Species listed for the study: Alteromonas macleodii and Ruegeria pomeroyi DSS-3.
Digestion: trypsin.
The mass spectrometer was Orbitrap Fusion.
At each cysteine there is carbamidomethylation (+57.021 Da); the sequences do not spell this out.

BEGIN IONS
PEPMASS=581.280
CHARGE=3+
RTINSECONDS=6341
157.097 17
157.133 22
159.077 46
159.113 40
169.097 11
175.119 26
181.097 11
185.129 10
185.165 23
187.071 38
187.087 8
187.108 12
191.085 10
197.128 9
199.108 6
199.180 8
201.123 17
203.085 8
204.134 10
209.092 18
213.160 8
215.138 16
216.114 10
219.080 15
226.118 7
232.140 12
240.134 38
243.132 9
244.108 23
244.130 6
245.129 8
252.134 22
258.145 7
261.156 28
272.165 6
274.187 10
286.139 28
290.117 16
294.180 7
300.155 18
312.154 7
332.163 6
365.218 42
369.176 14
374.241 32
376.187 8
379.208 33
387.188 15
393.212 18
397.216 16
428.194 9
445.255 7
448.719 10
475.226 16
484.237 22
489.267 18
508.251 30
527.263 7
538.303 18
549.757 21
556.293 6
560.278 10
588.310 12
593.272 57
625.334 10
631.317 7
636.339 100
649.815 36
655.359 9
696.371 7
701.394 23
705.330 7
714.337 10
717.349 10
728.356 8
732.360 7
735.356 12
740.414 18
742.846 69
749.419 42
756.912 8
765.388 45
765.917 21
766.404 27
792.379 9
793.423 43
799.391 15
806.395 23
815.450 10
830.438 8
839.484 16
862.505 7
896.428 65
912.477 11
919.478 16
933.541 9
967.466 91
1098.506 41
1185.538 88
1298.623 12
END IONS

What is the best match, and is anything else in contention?
* ASVGEISMAMEKEFGR - 99%

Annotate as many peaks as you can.
| m/z | ion |
|---|---|
| 175.119 | y1 |
| 232.140 | y2 |
| 379.208 | y3 |
| 508.251 | y4 |
| 636.339 | y5 |
| 765.388 | y6 |
| 896.428 | y7 |
| 448.719 | y7^2 |
| 967.466 | y8 |
| 484.237 | y8^2 |
| 1098.506 | y9 |
| 549.757 | y9^2 |
| 1185.538 | y10 |
| 593.272 | y10^2 |
| 1298.623 | y11 |
| 649.815 | y11^2 |
| 714.337 | y12^2 |
| 742.846 | y13^2 |
| 792.379 | y14^2 |
| 159.077 | b2 |
| 258.145 | b3 |
| 475.226 | y8-H2O^2 |
| 705.330 | y12-H2O^2 |
| 240.134 | b3-H2O |
| 157.097 | VG internal |
| 159.113 | SV-CO internal |
| 169.097 | SV-H2O internal |
| 187.071 | GE internal |
| 187.108 | SV internal |
| 191.085 | SM-CO internal |
| 201.123 | IS internal |
| 203.085 | MA internal |
| 215.138 | EI-CO internal |
| 219.080 | SM internal |
| 226.118 | SVG-H2O internal |
| 243.132 | EI internal |
| 244.130 | SVG internal |
| 286.139 | VGE internal |
| 290.117 | SMA internal |
| 300.155 | GEI internal |
| 332.163 | ISM internal |
| 369.176 | EKE-H2O internal |
| 387.188 | EKE internal |